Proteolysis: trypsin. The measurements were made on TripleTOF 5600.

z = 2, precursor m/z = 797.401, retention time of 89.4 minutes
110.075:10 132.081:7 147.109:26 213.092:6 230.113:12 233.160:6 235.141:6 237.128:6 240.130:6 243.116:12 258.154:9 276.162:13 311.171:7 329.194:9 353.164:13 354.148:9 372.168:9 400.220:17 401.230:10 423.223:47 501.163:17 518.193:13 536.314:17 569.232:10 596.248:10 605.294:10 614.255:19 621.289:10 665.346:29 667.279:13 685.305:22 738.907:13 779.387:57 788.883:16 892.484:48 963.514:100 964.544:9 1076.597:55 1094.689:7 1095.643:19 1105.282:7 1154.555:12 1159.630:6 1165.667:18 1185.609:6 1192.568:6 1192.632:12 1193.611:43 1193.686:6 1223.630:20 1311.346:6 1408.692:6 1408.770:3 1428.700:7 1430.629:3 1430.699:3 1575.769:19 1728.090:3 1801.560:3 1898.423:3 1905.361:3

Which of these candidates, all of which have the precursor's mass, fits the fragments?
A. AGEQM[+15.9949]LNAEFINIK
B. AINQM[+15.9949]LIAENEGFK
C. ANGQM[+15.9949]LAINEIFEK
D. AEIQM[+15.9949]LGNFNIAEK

Which one? C, ANGQM[+15.9949]LAINEIFEK.

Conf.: 0.99
Peaks accounted for:
* 963.514 = y8
* 779.387 = y6
* 1076.597 = y9
* 892.484 = y7
* 423.223 = y3
* 665.346 = y5
* 685.305 = b7-NH3
* 1223.630 = y10
* 614.255 = b6-NH3
* 536.314 = y4
* 788.883 = precursor-NH3++
* 518.193 = b5
* 1154.555 = b11-NH3
* 354.148 = b4-NH3
* 1159.630 = y10-CH4SO
* 1408.692 = y12